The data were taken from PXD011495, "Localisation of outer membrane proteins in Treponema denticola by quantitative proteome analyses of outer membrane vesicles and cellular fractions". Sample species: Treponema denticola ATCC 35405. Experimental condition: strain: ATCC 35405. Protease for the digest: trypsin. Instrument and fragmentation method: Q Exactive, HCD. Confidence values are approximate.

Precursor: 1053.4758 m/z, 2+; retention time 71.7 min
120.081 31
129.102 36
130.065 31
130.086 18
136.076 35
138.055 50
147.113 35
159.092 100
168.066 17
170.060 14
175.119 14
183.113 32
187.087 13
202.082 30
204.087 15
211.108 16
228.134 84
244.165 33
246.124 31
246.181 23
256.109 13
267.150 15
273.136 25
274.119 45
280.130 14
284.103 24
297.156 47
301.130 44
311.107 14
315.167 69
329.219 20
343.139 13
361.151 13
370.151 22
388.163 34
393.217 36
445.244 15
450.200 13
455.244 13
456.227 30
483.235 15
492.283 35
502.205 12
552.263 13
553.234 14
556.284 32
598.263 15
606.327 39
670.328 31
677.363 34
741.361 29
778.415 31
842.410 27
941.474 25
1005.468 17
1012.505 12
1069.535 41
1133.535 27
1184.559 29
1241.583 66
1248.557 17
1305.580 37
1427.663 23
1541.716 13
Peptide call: INSWNWGN[Deamidated]GAYTANYM[Oxidation]VK
Estimated confidence: 99%
PTMs: deamidation on N8 and oxidation on M16
Formula: C95H132N24O29S
Monoisotopic mass: 2104.9313 Da
Precursor error: +2.7 ppm
Cleavages seen: 13 of 17
Organism: Treponema denticola
Measured neutral mass: 2104.937 Da
Order taken from the database: I1-N2, W4-W6, G9-A10
Peak assignments: 147.113 y1 | 246.181 y2 | 393.217 y3 | 556.284 y4 | 670.328 y5 | 741.361 y6 | 842.410 y7 | 1005.468 y8 | 1133.535 y10 | 1248.557 y11 | 1305.580 y12 | 228.134 b2 | 315.167 b3 | 129.102 y1-H2O | 130.086 y1-NH3 | 329.219 y3-CH4SO | 492.283 y4-CH4SO | 606.327 y5-CH4SO | 677.363 y6-CH4SO | 778.415 y7-CH4SO | 941.474 y8-CH4SO | 1012.505 y9-CH4SO | 1069.535 y10-CH4SO | 1184.559 y11-CH4SO | 1241.583 y12-CH4SO | 1427.663 y13-CH4SO | 211.108 b2-NH3 | 297.156 b3-H2O | 483.235 b4-H2O | 598.263 b5-NH3 | 370.151 int(NSW-H2O) | 388.163 int(NSW) | 450.200 int(YTAN) | 502.205 int(NSWN) | 136.076 imm(Y) | 159.092 imm(W)